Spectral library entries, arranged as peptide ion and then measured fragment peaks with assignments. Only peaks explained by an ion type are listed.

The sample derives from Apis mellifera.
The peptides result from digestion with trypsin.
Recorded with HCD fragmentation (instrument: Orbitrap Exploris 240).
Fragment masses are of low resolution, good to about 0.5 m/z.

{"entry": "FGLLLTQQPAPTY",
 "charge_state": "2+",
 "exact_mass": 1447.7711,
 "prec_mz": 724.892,
 "ions": [[136.2, 32, "Imm-Y"], [182.2, 21, "y1"], [187.3, 10, "b2-H2O"], [205.2, 18, "b2"], [265.2, 9, "y2-H2O"], [283.3, 51, "y2"], [318.3, 59, "b3"], [362.3, 20, "y3-H2O"], [380.3, 100, "y3"], [381.2, 22, "y3 M+1"], [403.3, 19, "a4"], [431.4, 24, "b4"], [432.3, 7, "b4 M+1"], [451.3, 12, "y4"], [516.4, 13, "a5"], [530.3, 10, "y5-H2O"], [544.4, 11, "b5"], [548.3, 17, "y5"], [627.4, 9, "b6-H2O"], [658.4, 9, "y6-H2O"], [883.6, 7, "b8-H2O"], [901.6, 10, "b8"]]}
How sure: 99%